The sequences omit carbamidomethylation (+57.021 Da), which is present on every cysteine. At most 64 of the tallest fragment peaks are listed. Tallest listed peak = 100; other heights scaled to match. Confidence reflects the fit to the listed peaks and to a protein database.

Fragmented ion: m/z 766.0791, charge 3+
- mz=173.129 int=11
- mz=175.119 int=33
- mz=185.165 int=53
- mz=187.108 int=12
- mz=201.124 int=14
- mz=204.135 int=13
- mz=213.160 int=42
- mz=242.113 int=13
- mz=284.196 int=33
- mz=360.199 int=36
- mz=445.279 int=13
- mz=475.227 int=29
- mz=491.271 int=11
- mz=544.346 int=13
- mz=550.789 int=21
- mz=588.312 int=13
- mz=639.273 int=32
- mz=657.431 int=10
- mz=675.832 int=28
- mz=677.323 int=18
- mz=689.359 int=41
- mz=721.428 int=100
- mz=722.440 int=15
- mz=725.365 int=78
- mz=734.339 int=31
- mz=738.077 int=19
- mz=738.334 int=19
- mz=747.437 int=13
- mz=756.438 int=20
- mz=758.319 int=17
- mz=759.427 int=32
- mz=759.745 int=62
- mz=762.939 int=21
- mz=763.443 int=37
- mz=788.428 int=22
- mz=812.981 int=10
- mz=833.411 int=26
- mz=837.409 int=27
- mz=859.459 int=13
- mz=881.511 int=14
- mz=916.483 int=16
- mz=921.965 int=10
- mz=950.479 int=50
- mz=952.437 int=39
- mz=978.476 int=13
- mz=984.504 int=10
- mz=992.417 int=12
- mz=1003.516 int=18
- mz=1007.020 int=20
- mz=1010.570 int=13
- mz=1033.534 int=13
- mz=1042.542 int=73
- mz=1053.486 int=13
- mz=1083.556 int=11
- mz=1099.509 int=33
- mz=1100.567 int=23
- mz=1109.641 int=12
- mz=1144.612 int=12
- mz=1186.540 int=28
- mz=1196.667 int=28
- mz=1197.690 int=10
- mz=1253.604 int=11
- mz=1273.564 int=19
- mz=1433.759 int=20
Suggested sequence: VIAIGGDRVEVSPSGAVTLN[Deamidated]GQR (high, 99%)
PTMs: deamidation on N20; Mass error: -1.2 ppm; Explained intensity: 44%; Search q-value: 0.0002; Measured neutral mass: 2295.215 Da
Interpreted peaks:
- 175.119: y(1)
- 360.199: y(3)
- 475.227: y(4)
- 588.312: y(5)
- 689.359: y(6)
- 788.428: y(7)
- 859.459: y(8)
- 916.483: y(9)
- 1003.516: y(10)
- 1100.567: y(11)
- 550.789: y(11)++
- 921.965: y(18)++
- 950.479: y(19)++
- 1007.020: y(20)++
- 1042.542: y(21)++
- 213.160: b(2)
- 284.196: b(3)
- 881.511: b(9)
- 1010.570: b(10)
- 1109.641: b(11)
- 1196.667: b(12)
- 1083.556: y(11)-NH3
- 1033.534: y(21)-H2O++
- 185.165: a(2)
- 173.129: internal VT-CO
- 187.108: internal VS
- 201.124: internal VT
- 242.113: internal PSG

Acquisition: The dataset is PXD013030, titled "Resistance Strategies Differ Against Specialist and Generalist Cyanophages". Conditions of this sample: organism: Synechococcus; treatment: cyanophage infection. Cleaved with trypsin. How were the spectra acquired? On Q Exactive, using HCD.